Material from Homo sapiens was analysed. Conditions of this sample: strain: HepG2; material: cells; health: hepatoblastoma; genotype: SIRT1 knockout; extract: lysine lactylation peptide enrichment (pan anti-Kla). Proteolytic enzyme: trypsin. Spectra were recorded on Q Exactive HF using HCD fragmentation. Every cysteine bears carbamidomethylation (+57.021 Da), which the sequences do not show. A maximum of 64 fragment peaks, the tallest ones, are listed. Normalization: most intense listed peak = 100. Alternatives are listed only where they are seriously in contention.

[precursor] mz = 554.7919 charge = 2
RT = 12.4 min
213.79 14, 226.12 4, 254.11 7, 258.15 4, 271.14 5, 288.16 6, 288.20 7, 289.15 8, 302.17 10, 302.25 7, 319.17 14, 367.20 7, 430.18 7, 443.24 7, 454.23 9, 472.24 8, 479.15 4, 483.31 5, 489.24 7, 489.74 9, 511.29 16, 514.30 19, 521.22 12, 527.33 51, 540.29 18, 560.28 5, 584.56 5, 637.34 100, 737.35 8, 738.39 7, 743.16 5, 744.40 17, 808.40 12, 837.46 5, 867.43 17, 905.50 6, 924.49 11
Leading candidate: SPSK(lac)PPGPNR
Estimated confidence: probable, 90%
Mods: lactylation on K4 | Elemental formula: C47H77N15O16 | Precursor error: +1.8 ppm | Explained intensity: 39% | Backbone bonds with an ion: 5 of 9 | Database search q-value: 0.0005 | Observed mass: 1107.569 Da | Residues whose order the peaks leave open: S1-P2, G7-R10
Assignments: 254.11 b3-H2O, 319.17 y6++, 443.24 y4, 454.23 b4-H2O, 472.24 b4, 540.29 y5, 637.34 y6, 837.46 y7, 924.49 y8